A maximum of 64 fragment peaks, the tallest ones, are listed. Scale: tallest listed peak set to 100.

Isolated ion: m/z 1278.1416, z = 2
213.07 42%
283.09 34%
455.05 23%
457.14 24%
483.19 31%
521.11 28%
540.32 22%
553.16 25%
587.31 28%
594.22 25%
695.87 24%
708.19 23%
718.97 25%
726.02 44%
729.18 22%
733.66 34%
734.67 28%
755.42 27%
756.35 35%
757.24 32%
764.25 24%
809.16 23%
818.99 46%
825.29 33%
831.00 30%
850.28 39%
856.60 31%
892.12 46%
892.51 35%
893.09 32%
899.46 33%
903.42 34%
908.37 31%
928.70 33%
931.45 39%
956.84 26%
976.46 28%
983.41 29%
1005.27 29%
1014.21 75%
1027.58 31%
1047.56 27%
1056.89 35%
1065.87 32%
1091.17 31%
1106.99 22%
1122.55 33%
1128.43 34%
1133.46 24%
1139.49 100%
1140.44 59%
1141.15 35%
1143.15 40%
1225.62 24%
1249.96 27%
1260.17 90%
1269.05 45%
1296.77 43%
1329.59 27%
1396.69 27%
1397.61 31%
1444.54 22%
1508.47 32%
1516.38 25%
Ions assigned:
m/z 587.31: y5
m/z 931.45: y8 +TQD
m/z 1139.49: y10 +HA
m/z 1396.69: y13 +TGV
m/z 856.60: y15++ +EW
m/z 213.07: b2 +VI
m/z 1133.46: b21++
m/z 1269.05: parent-H2O++
m/z 1140.44: y10 M+1
Proposed sequence: VILTSNSEEWTGVHATQDALLDR, strong
Mods: none; Monoisotopic mass: 2554.2663 Da; Precursor error: +0.9 ppm; Explained intensity: 18%; Stretches of unproven order: V1-I2, L3-E8, E9-W10, T11-V13, H14-A15, T16-D18, A19-L21, D22-R23

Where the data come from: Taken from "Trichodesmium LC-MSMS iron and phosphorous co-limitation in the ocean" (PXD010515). This sample is of Trichodesmium erythraeum IMS101 origin. Recorded for this sample: strain: IMS101. Enzyme: trypsin. Instrument for these spectra: Orbitrap Fusion. Expect fragment mass errors of up to 0.5 m/z.